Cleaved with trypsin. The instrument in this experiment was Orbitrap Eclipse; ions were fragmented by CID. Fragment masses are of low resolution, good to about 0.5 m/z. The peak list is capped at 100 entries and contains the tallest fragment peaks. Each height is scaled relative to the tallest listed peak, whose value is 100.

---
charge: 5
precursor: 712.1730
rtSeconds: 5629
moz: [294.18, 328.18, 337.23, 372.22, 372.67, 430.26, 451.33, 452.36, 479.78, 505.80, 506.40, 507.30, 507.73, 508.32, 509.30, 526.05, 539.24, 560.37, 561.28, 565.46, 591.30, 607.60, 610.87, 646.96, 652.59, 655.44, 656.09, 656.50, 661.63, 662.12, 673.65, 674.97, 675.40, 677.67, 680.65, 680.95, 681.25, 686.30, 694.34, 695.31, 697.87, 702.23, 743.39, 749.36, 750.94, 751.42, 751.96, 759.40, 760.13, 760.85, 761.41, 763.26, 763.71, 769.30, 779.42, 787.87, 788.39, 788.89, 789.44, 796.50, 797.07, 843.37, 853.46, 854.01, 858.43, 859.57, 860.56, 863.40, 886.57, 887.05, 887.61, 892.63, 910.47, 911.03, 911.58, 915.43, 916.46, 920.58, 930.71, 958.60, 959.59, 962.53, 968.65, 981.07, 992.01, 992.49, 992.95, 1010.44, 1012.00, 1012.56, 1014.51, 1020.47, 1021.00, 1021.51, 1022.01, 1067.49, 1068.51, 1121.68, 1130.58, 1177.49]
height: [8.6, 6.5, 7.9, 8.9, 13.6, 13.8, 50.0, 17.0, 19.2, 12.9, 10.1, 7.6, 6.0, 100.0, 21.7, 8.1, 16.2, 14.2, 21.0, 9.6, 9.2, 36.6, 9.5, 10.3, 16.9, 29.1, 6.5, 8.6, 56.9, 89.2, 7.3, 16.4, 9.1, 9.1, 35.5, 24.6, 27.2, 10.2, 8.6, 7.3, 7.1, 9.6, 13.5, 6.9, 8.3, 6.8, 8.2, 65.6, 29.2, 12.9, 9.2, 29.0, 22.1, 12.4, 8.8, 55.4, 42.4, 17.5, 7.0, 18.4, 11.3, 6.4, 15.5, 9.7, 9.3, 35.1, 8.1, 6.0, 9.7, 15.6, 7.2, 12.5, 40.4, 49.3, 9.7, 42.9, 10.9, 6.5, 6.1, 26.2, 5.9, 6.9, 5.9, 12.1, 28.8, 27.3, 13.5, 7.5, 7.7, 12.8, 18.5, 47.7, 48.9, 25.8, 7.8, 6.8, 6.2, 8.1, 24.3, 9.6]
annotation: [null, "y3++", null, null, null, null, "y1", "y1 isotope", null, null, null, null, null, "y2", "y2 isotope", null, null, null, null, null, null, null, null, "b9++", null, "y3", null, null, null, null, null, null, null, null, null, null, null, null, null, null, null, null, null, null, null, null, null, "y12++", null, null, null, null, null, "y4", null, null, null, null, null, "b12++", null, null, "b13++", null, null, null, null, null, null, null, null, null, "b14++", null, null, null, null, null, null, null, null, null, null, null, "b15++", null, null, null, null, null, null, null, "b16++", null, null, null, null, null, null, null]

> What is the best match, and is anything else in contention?
1. [+304.2071]-AFDLGVTHFDLANNYGPPPGSAELNFGK[+304.2071] [confident]

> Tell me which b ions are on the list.
b9, b12, b13, b14, b15 and b16.

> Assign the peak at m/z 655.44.
mz=655.44; ion=y3; description=the last 3 residues (FGK), charge 1+

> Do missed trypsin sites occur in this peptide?
Missed sites: 0.

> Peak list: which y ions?
y1, y2, y3, y4 and y12.